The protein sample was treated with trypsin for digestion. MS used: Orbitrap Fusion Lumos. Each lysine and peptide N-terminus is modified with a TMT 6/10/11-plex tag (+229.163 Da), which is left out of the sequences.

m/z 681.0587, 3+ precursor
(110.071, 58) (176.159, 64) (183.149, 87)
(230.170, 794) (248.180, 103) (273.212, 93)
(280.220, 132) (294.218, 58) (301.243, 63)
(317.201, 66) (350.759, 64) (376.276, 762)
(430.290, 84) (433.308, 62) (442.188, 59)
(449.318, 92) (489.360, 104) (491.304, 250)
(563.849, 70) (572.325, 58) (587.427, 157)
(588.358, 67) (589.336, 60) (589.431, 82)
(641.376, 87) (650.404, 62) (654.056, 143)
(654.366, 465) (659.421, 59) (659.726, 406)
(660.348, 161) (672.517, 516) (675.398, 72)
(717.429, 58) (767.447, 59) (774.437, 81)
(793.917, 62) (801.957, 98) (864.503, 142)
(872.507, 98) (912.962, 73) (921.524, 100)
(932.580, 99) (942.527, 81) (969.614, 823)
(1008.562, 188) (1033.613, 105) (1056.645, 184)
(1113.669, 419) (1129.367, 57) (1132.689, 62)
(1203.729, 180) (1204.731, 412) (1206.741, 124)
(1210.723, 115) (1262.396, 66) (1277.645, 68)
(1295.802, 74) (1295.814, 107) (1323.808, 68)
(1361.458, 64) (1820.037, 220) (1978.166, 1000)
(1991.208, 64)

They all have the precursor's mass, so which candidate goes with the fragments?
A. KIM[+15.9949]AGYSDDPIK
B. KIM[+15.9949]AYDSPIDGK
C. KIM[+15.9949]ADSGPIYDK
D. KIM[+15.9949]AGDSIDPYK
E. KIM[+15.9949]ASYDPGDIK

The peptide is KIM[+15.9949]ADSGPIYDK (C). Matching b and y ions: 5 for A, 4 for B, 12 for C, 6 for D and 5 for E.

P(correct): 0.99
Peak annotations:
969.614 b5-CH4SO
230.170 intact tag
376.276 y1
672.517 a2
654.366 y3
1113.669 b7-CH4SO
659.726 precursor-CH4SO+++
491.304 y2
1008.562 y7
1056.645 b6-CH4SO
587.427 b1
864.503 y5
1210.723 b8-CH4SO
1033.613 b5
921.524 y6
1323.808 b9-CH4SO
350.759 b2++
589.336 b7++
767.447 y4
294.218 b1++